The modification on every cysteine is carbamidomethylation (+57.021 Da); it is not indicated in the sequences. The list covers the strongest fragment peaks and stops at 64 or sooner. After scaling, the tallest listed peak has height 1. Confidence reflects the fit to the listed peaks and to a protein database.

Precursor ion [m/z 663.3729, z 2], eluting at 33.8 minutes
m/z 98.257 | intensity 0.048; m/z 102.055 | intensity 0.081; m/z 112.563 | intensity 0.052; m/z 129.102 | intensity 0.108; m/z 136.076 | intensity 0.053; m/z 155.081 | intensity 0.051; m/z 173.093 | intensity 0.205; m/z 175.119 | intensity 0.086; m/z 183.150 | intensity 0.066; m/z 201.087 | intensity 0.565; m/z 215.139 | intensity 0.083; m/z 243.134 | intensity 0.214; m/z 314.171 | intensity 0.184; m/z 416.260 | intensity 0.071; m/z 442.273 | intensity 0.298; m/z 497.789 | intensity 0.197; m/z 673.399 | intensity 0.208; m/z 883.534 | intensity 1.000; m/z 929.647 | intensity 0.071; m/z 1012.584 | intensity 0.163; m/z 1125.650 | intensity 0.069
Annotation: 175.12 = y1 | 416.26 = y3 | 673.40 = y5 | 883.53 = y7 | 442.27 = y7++ | 1012.58 = y8 | 1125.65 = y9 | 201.09 = b2 | 314.17 = b3 | 497.79 = y8-H2O++ | 173.09 = a2 | 215.14 = internal EL-CO | 243.13 = internal EL | 102.06 = immonium E
Potential peptides:
  AELEPLKEQLR, probability 0.99
Modified residues: none
Chemical formula: C58H100N16O19
Calculated mass: 1324.7351 Da
Mass error: -2.9 ppm
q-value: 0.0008
Source protein: Calcium-binding and coiled-coil domain-containing protein 1 (CALCOCO1, Q9P1Z2)
Protein positions: 336-346
Protein's organism: Homo sapiens
Cleavage: one end was not made by the enzyme
Stretches of unproven order: A1-E2, P5-L6, K7-E8, Q9-L10

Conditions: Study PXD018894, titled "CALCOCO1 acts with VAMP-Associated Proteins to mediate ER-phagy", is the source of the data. Organism: Homo sapiens. Proteins were subjected to digestion with trypsin. The measurements used Q Exactive as the mass spectrometer and HCD for fragmentation.